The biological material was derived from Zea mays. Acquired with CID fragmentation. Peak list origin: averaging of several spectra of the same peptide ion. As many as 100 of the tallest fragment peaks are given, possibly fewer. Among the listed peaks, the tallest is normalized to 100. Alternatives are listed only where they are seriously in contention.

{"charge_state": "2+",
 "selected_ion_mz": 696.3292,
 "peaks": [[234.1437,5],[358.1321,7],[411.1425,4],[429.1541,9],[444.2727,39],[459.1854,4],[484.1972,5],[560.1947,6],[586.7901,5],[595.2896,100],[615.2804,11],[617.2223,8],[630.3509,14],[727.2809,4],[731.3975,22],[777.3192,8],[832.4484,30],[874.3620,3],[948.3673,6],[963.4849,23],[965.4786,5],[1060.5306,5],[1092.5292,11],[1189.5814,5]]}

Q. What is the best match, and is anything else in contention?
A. DSPEMTTWPISK
How sure: high, 99%

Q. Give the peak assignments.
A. 234.1437 [y2], 444.2727 [y4], 630.3509 [y5], 731.3975 [y6], 832.4484 [y7], 963.4849 [y8], 1092.5292 [y9], 1189.5814 [y10], 595.2896 [y10++], 429.1541 [b4], 560.1947 [b5], 948.3673 [b8], 586.7901 [y10-NH3++], 411.1425 [b4-H2O], 459.1854 [internal-PEMT]

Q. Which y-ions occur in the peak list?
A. y2, y4, y5, y6, y7, y8, y9 and y10.

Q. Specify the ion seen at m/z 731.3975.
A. Ion: y6. m/z: 731.3975. Corresponds to the last 6 residues (TWPISK), charge 1+.